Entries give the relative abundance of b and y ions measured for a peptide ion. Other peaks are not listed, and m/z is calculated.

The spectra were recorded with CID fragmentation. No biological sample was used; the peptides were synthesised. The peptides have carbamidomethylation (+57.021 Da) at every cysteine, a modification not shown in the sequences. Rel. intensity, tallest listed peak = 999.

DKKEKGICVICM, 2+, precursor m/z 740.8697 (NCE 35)
244.129;28 [b_2]
310.089;365 [y_2]
372.224;28 [b_3]
400.237;8 [b_7++]
423.173;122 [y_3]
480.253;15 [b_8++]
490.740;3 [y_8++]
501.267;96 [b_4]
522.241;28 [y_4]
529.787;66 [b_9++]
555.261;5 [y_9++]
586.329;144 [b_10++]
619.309;189 [y_10++]
629.362;167 [b_5]
666.344;812 [b_11++]
682.272;164 [y_5]
683.356;999 [y_11++]
686.383;58 [b_6]
795.356;14 [y_6]
799.467;322 [b_7]
852.378;71 [y_7]
959.498;102 [b_8]
980.473;123 [y_8]
1058.566;324 [b_9]
1109.515;129 [y_9]
1171.650;678 [b_10]
1237.610;109 [y_10]
1331.681;4 [b_11]

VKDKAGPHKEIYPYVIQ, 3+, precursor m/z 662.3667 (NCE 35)
228.171;2 [b_2]
260.160;37 [y_2]
300.179;1 [b_6++]
343.198;3 [b_3]
359.229;4 [y_3]
417.235;2 [b_8++]
471.293;2 [b_4]
481.283;3 [b_9++]
542.330;4 [b_5]
545.804;3 [b_10++]
576.819;30 [y_9++]
599.351;5 [b_6]
602.346;44 [b_11++]
619.345;74 [y_5]
645.348;7 [y_10++]
683.878;52 [b_12++]
696.404;1 [b_7]
732.404;4 [b_13++]
757.904;1 [y_13++]
782.408;11 [y_6]
813.936;54 [b_14++]
821.951;5 [y_14++]
833.463;2 [b_8]
863.470;539 [b_15++]
879.465;22 [y_15++]
895.492;1 [y_7]
920.012;999 [b_16++]
961.558;1 [b_9]
1024.535;2 [y_8]
1090.600;1 [b_10]
1152.630;1 [y_9]
1203.684;1 [b_11]
1366.748;1 [b_12]

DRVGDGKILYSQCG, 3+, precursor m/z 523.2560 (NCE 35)
186.106;8 [b_3++]
236.070;179 [y_2]
272.130;32 [b_5++]
272.135;32 [b_2]
300.640;17 [b_6++]
364.129;59 [y_3]
364.688;59 [b_7++]
371.204;25 [b_3]
421.230;78 [b_8++]
428.225;43 [b_4]
451.161;630 [y_4]
477.772;999 [b_9++]
513.258;27 [y_9++]
543.252;58 [b_5]
559.304;599 [b_10++]
570.771;14 [y_10++]
599.282;23 [y_11++]
600.274;48 [b_6]
602.820;111 [b_11++]
614.224;272 [y_5]
666.849;995 [b_12++]
727.308;58 [y_6]
728.369;36 [b_7]
746.864;108 [b_13++]
840.392;44 [y_7]
841.453;30 [b_8]
954.537;1 [b_9]
968.487;1 [y_8]
1025.508;1 [y_9]
1117.600;1 [b_10]
1140.535;1 [y_10]
1204.632;1 [b_11]

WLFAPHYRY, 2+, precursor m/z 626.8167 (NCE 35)
182.081;6 [y_1]
300.171;273 [b_2]
319.656;15 [y_4++]
338.182;47 [y_2]
368.182;197 [y_5++]
403.701;19 [y_6++]
447.239;264 [b_3]
458.229;13 [b_7++]
477.235;516 [y_7++]
501.246;93 [y_3]
518.276;168 [b_4]
533.777;124 [y_8++]
536.280;167 [b_8++]
615.329;10 [b_5]
638.305;39 [y_4]
735.357;999 [y_5]
752.388;51 [b_6]
806.394;395 [y_6]
915.451;61 [b_7]
953.463;719 [y_7]
1066.547;27 [y_8]
1071.552;6 [b_8]

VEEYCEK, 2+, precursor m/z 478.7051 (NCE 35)
147.113;14 [y_1]
229.118;311 [b_2]
276.155;16 [y_2]
300.128;9 [y_4++]
358.161;95 [b_3]
364.650;29 [y_5++]
429.171;111 [y_6++]
436.186;110 [y_3]
521.224;28 [b_4]
599.249;162 [y_4]
681.255;16 [b_5]
728.292;999 [y_5]
810.297;33 [b_6]
857.335;131 [y_6]

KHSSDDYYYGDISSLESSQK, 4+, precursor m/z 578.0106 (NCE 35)
224.098;1 [b_6+++]
225.121;8 [y_4++]
266.161;2 [b_2]
275.171;37 [y_2]
278.130;4 [b_5++]
289.643;20 [y_5++]
335.643;19 [b_6++]
346.185;70 [y_6++]
353.193;3 [b_3]
362.203;151 [y_3]
387.161;23 [b_9+++]
389.701;184 [y_7++]
406.168;11 [b_10+++]
417.175;61 [b_7++]
433.217;243 [y_8++]
440.225;11 [b_4]
444.511;25 [b_11+++]
449.235;402 [y_4]
482.205;110 [b_12+++]
489.759;51 [y_9++]
498.707;149 [b_8++]
540.227;66 [b_14+++]
547.272;37 [y_10++]
555.252;56 [b_5]
578.278;1 [y_5]
620.936;262 [b_16+++]
649.946;196 [b_17+++]
657.315;56 [y_12++]
666.262;999 [b_11++]
670.279;17 [b_6]
678.957;13 [b_18+++]
691.362;256 [y_6]
721.643;131 [b_19+++]
722.804;771 [b_12++]
727.647;26 [y_19+++]
738.846;33 [y_13++]
766.320;444 [b_13++]
778.394;254 [y_7]
809.836;540 [b_14++]
820.378;5 [y_14++]
833.342;29 [b_7]
865.426;166 [y_8]
866.378;295 [b_15++]
877.891;9 [y_15++]
930.900;126 [b_16++]
935.405;1 [y_16++]
974.416;16 [b_17++]
978.510;8 [y_9]
978.921;8 [y_17++]
996.406;18 [b_8]
1093.537;1 [y_10]
1150.559;1 [y_11]
1159.469;3 [b_9]
1313.622;1 [y_12]
1331.517;2 [b_11]

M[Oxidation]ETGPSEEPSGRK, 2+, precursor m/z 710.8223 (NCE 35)
277.085;142 [b_2]
303.214;24 [y_2]
337.185;4 [y_6++]
360.235;62 [y_3]
378.133;54 [b_3]
435.154;41 [b_4]
447.267;37 [y_4]
493.749;69 [y_9++]
522.259;195 [y_10++]
532.207;6 [b_5]
544.320;999 [y_5]
572.783;721 [y_11++]
637.770;82 [b_12++]
673.363;438 [y_6]
748.282;60 [b_7]
802.405;111 [y_7]
877.324;208 [b_8]
889.437;53 [y_8]
974.377;16 [b_9]
986.490;331 [y_9]
1043.512;375 [y_10]
1061.409;14 [b_10]
1118.431;5 [b_11]
1144.559;218 [y_11]
1273.602;19 [y_12]
1274.532;46 [b_12]